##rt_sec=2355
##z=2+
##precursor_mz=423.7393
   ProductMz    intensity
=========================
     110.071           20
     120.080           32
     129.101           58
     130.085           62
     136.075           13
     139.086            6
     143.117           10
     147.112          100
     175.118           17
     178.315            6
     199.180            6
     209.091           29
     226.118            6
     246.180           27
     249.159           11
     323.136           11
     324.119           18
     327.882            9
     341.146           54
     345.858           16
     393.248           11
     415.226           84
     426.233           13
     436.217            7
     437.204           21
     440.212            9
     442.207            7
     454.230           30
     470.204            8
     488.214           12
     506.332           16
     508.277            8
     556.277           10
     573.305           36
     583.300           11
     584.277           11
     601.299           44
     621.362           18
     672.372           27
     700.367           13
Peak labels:
* 147.112 = y1
* 246.180 = y2
* 393.248 = y3
* 506.332 = y4
* 621.362 = y5
* 226.118 = b2
* 341.146 = b3
* 454.230 = b4
* 601.299 = b5
* 700.367 = b6
* 129.101 = y1-H2O
* 130.085 = y1-NH3
* 209.091 = b2-NH3
* 323.136 = b3-H2O
* 324.119 = b3-NH3
* 436.217 = b4-H2O
* 437.204 = b4-NH3
* 584.277 = b5-NH3
* 426.233 = a4
* 573.305 = a5
* 672.372 = a6
* 415.226 = p-NH3^2
* 120.080 = imm. F
Match: KD[Dehydrated]DLFVK - 0.90
PTMs: dehydration on D2 | Calculated mass: 845.4647 Da | Precursor mass error: -0.8 ppm | Matched intensity: 80% | Backbone bonds with an ion: 5 of 6 | Order not shown by the fragments: K1-D2

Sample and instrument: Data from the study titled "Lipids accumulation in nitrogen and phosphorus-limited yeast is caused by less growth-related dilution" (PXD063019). Organisms in this study: Yarrowia lipolytica and Rhodotorula toruloides. Sample details: strain: IFO0880; material: cells; method: label-free data-dependent acquisition, Orbitrap Fusion Lumos. The protease here was trypsin. Ions fragmented via HCD.